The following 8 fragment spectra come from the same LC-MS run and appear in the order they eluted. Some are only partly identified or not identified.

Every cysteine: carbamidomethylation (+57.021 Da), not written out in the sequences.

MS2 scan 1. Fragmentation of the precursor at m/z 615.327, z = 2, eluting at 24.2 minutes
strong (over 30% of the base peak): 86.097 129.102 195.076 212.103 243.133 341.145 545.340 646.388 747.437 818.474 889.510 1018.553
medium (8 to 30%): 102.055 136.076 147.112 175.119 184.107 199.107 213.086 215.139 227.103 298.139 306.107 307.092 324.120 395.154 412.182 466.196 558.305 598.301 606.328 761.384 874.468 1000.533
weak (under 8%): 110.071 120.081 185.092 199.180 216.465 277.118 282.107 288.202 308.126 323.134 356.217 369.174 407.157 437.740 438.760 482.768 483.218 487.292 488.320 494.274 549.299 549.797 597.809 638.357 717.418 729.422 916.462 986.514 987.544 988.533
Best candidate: no confident match
Measured neutral mass: 1228.639 Da

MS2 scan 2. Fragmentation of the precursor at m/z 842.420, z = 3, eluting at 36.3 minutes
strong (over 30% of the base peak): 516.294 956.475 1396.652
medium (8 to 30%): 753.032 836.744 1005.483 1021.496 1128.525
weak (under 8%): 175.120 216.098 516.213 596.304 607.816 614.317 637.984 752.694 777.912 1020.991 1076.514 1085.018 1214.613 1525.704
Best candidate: no reliable match
Measured neutral mass: 2524.238 Da

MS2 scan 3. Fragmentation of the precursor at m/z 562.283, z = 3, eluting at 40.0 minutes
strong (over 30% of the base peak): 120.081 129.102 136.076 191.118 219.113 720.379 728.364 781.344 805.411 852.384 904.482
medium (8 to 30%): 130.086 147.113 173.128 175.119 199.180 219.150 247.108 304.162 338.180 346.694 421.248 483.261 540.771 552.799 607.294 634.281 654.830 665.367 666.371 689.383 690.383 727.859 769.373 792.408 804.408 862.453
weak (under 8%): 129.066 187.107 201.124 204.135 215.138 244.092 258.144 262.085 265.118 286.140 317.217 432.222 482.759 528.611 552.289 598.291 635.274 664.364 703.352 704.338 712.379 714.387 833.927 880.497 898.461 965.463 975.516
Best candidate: GQHVANILAFSQDER
Confidence in the match: probable
PTMs: none; Formula: C72H113N23O24; Calculated monoisotopic mass: 1683.8329 Da; Bond coverage: 7 of 14; Protein match: DNA gyrase subunit A (gyrA, Q0RUP1); Measured neutral mass: 1683.827 Da
Assigned peaks:
120.08: imm. F
175.12: y1
265.12: y4-H2O²⁺
304.16: y2
607.29: b6
634.28: y5
703.35: b7-NH3
720.38: b7
781.34: y6
805.41: y14-H2O²⁺
852.38: y7
904.48: b9
965.46: y8

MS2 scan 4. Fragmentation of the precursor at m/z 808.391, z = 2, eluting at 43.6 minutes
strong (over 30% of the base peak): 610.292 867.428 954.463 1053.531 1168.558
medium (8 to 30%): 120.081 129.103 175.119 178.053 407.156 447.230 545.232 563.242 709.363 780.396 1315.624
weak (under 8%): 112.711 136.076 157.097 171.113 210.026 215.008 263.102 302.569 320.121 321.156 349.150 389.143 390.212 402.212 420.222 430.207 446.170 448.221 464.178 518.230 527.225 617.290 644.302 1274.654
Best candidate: none found
Measured neutral mass: 1614.767 Da

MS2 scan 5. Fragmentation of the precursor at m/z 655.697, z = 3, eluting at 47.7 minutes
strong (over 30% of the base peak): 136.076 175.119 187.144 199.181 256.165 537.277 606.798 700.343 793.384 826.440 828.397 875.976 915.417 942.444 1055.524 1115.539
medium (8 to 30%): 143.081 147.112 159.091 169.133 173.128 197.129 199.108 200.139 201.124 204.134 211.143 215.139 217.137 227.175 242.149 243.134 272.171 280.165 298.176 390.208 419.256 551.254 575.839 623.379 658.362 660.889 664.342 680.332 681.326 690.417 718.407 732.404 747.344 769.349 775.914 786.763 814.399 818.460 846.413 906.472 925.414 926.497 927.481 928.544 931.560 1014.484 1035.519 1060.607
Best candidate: ITVTDDGLAIEPAPLRGAR
Confidence in the match: confident
PTMs: none; Formula: C85H145N25O28; Calculated monoisotopic mass: 1964.0691 Da; Bond coverage: 9 of 18; Protein match: 3-phosphoshikimate 1-carboxyvinyltransferase (aroA, Q0RD35); Measured neutral mass: 1964.069 Da
Assigned peaks:
175.12: y1
187.14: a2
197.13: b2-H2O
215.14: b2
242.15: int. GLA
419.26: y8²⁺
575.84: y11²⁺
623.38: y12-H2O²⁺
660.89: y13²⁺
718.41: y14²⁺
775.91: y15²⁺
826.44: y16²⁺
875.98: y17²⁺
926.50: y18²⁺
Probably mixed in: HGVQELEIELQSQLSKK (3+, m/z 656.03): y1 147.11, b5 551.25, b6 664.34, y6 690.42, b7 793.38, b8 906.47, y8 931.56

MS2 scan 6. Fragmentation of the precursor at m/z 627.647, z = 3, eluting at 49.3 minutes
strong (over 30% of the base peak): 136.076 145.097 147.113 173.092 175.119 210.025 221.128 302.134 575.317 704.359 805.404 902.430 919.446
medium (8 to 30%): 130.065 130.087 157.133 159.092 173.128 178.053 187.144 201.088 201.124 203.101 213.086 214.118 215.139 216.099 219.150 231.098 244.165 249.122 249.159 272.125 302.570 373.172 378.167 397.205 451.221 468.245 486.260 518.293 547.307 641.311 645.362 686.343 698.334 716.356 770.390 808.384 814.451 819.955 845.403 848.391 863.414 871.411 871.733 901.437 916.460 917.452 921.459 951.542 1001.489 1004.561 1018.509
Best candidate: no confident match
Measured neutral mass: 1879.919 Da

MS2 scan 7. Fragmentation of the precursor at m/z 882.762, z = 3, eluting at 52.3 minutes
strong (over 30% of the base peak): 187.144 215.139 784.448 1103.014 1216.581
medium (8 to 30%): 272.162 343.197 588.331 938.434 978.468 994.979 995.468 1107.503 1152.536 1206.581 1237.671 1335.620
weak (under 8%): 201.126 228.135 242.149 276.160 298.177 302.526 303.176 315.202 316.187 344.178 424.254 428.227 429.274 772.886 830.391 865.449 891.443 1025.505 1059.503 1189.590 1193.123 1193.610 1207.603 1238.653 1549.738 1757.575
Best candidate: no confident match
Measured neutral mass: 2645.264 Da

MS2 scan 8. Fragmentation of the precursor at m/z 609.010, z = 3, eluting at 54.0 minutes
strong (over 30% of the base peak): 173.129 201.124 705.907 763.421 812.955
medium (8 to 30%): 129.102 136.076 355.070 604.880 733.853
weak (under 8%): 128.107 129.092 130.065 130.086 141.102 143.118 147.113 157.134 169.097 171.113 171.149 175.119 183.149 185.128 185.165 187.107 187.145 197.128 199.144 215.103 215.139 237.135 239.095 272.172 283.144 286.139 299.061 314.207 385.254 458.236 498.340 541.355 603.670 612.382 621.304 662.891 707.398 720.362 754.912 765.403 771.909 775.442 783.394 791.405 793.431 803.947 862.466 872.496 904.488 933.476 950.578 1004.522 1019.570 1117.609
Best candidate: TVVDSDQILALERLPR
Confidence in the match: confident
PTMs: none; Formula: C79H137N23O26; Calculated monoisotopic mass: 1824.0105 Da; Bond coverage: 8 of 15; Protein match: NAD(P)(+) transhydrogenase (Si-specific) (sthA, Q0RCP8); Measured neutral mass: 1824.008 Da
Assigned peaks:
157.13: int. LA-CO
171.15: int. VV-CO
173.13: a2
175.12: y1
185.13: int. LA
187.11: int. VD-CO
199.14: int. VV
201.12: b2
215.10: int. VD
272.17: y2
385.25: y3
541.36: y4
604.88: y10²⁺
705.91: y12²⁺
754.91: y13-NH3²⁺
763.42: y13²⁺
803.95: y14-H2O²⁺
812.96: y14²⁺
950.58: y8-NH3

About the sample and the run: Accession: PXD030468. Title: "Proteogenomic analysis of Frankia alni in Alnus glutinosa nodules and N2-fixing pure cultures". Organism: Frankia alni. Proteogenomic comparison of the nitrogen-fixing actinobacterium Frankia alni in symbiosis (Alnus glutinosa root nodules, 21 days after inoculation) with nitrogen-replete pure cultures grown on propionate and ammonium. Proteins were quantified by spectral counting to find those more or less abundant in nodules. Pellets lysed in LDS buffer with bead-beating, short SDS-PAGE, single-band in-gel reduction, iodoacetamide alkylation and trypsin digestion. NanoLC C18 60 min gradient on a Q Exactive HF, Top20 data-dependent acquisition, spectral counting. Conditions of this sample: strain: ACN14a. The digestion used trypsin. Measurements were performed with Q Exactive HF as the instrument.